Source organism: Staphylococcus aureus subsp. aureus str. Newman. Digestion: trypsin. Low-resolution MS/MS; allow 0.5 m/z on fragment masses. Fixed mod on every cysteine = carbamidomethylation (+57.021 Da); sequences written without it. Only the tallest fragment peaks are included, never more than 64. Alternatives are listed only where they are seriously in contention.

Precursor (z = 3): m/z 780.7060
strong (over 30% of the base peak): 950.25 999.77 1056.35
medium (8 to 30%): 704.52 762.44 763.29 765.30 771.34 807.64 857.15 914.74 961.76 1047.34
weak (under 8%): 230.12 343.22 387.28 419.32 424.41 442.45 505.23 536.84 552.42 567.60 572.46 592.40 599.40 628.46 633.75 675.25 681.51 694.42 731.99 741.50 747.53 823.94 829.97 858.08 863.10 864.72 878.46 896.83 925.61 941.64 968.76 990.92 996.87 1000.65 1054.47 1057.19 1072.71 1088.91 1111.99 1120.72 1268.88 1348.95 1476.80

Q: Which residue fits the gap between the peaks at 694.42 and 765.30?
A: The step is 70.88; alanine (A) has residue mass 71.04 and matches it.

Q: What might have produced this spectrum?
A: TQIVADVHQFEGHIACDANSK (98%)

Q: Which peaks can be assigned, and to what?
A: 1056.35 (y19 2+), 999.77 (y18 2+), 950.25 (y17 2+), 914.74 (y16 2+), 857.15 (y15 2+), 704.52 (y19 3+), 765.30 (y7), 807.64 (y14 2+), 961.76 (b17 2+), 1047.34 (y19-H2O 2+ or y19-NH3 2+), 731.99 (b13 2+), 878.46 (y8), 230.12 (b2), 343.22 (b3), 694.42 (y6), 419.32 (y4), 633.75 (y17 3+), 823.94 (b15 2+), 592.40 (y11-H2O 2+), 996.87 (b18 2+)

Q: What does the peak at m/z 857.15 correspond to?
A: For m/z 857.15, the assignment is y15 2+: the last 15 residues (VHQFEGHIACDANSK), charge 2+.